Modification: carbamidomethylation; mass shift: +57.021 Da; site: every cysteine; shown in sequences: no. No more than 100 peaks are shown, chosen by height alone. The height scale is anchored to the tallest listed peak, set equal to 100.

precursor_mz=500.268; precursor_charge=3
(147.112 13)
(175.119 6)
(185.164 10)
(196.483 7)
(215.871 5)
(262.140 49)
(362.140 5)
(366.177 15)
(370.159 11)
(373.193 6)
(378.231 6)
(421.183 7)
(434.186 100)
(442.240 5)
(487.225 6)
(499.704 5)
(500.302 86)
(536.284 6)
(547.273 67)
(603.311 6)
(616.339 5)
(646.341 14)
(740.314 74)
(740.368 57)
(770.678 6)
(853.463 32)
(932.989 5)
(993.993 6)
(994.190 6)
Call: VEHVAFGLVLGDDK 0.99
Modifications: none | Formula: C68H107N17O21 | Calculated monoisotopic mass: 1497.7827 Da | Share of listed intensity explained: 56% | From protein: Probable arginine--tRNA ligase, cytoplasmic (rars-1, Q19825) | Protein positions: 490-503 | Precursor neutral mass: 1497.782 Da | Stretches of unproven order: V1-H3, V4-A5, F6-G7, G11-D12
Explained peaks: y1 = 147.112, y2 = 262.140, b3 = 366.177, y4 = 434.186, b5 = 536.284, y5 = 547.273, y6 = 646.341, b7 = 740.368, b8 = 853.463

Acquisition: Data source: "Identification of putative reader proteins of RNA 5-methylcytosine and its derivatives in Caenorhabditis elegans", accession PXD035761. The sample under study is from Caenorhabditis elegans. Experimental condition: material: whole worm lysate, RNA bait pulldown; time: gravid adult; medium: NGM plates with E. coli HB101. Proteolytic enzyme: trypsin. The instrument used was Q Exactive. Note that fragments of known charge are reported as if singly charged.